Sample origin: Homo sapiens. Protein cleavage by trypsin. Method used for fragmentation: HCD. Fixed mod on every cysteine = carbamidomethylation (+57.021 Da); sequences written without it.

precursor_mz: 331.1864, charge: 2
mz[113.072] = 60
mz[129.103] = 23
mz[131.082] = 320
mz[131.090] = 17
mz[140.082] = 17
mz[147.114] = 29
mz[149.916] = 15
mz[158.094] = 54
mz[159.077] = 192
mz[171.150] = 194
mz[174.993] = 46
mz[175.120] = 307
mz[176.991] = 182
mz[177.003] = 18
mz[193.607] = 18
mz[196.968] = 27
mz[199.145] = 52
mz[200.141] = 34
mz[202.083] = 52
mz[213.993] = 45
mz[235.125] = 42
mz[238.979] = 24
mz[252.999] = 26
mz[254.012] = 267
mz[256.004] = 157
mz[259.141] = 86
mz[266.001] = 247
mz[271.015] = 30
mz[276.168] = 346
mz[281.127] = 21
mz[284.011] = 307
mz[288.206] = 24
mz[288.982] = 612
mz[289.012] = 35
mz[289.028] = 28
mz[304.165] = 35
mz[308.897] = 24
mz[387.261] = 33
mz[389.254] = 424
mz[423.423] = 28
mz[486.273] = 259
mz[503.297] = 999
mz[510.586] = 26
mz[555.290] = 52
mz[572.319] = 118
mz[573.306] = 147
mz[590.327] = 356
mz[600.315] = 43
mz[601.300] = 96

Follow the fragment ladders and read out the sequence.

Neutral mass 660.358 Da (precursor m/z 331.1864, 2+).

Starting from water plus a proton (19.018), the y series reads from the C-terminus:
y1 175.120: +156.102 = R
y2 276.168: +101.048 = T
y3 389.254: +113.086 = L/I
y4 503.297: +114.043 = N
y5 590.327: +87.030 = S
Gap from the last y ion to MH+: 71.04 = A

The matching sequence is ASNLTR, which has a calculated mass of 660.355 Da. The mass differences alone cannot distinguish L from I.

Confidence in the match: near certain, 99%
Annotated peaks:
y1: 175.120
y2: 276.168
y3: 389.254
y4: 503.297
y5: 590.327
b2: 159.077
y1-NH3: 158.094
y2-NH3: 259.141
y4-NH3: 486.273
y5-H2O: 572.319
y5-NH3: 573.306
a2: 131.082
int(SN): 202.083